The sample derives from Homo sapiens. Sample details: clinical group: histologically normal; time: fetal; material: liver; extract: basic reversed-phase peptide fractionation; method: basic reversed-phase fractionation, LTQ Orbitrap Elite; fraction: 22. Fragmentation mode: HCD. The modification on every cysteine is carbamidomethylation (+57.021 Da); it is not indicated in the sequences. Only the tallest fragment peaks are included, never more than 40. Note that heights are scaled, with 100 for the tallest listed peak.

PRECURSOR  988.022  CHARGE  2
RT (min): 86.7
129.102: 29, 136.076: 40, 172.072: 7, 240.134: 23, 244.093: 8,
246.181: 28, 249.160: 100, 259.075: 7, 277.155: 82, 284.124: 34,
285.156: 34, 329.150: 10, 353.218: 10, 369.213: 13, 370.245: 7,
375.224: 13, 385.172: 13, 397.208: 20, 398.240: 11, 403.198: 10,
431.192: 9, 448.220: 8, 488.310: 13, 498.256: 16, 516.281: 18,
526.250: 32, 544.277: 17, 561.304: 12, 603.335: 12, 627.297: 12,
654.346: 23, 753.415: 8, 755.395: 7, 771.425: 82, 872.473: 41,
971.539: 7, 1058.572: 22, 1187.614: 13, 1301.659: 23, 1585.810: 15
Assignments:
- 136.076: immonium Y
- 172.072: GN internal
- 244.093: NE internal
- 246.181: y2
- 249.160: a2
- 277.155: b2
- 284.124: PAD internal
- 285.156: IGN internal
- 369.213: VTPA internal
- 375.224: y3
- 385.172: TPAD internal
- 397.208: PADL internal
- 398.240: IGNL internal
- 448.220: YIGN internal
- 488.310: y4
- 526.250: PADLE internal
- 544.277: b5-NH3
- 561.304: b5
- 603.335: y5
- 654.346: PADLEK internal
- 753.415: y7-H2O
- 771.425: y7
- 872.473: y8
- 971.539: y9
- 1058.572: y10
- 1187.614: y11
- 1585.810: y15
Ranking:
1. LYIGNLNESVTPADLEKV - 0.99
Elemental formula: C88H143N21O30 | Cleavages seen: 12 of 17 | Neutral mass: 1974.029 Da